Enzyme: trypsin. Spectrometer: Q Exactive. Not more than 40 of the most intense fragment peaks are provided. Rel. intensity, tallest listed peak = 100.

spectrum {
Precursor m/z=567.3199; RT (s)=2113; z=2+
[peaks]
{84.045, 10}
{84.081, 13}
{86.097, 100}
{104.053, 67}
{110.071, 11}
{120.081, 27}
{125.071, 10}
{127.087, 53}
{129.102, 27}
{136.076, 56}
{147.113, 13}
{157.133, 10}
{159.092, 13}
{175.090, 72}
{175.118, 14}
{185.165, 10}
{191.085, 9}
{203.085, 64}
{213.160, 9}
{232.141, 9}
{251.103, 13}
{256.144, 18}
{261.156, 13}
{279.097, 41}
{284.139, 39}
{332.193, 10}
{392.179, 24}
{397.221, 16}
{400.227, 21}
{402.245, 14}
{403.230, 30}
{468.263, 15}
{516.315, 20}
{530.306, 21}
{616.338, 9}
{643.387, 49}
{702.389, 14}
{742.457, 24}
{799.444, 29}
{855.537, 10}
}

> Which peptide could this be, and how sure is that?
YDLVLQAVGR - 0.99

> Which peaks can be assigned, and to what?
86.097 immonium L/I; 136.076 immonium Y; 643.387 y6; 279.097 b2; 742.457 y7; 392.179 b3; 530.306 y5; 175.118 y1; 402.245 y4; 251.103 a2; 855.537 y8; 84.045 immonium Q-NH3; 232.141 y2
Likely co-fragmented peptide: AMMPWIAANK (2+), giving 147.113 y1; 203.085 b2; 261.156 y2; 332.193 y3; 403.230 y4; 516.315 y5; 702.389 y6; 799.444 y7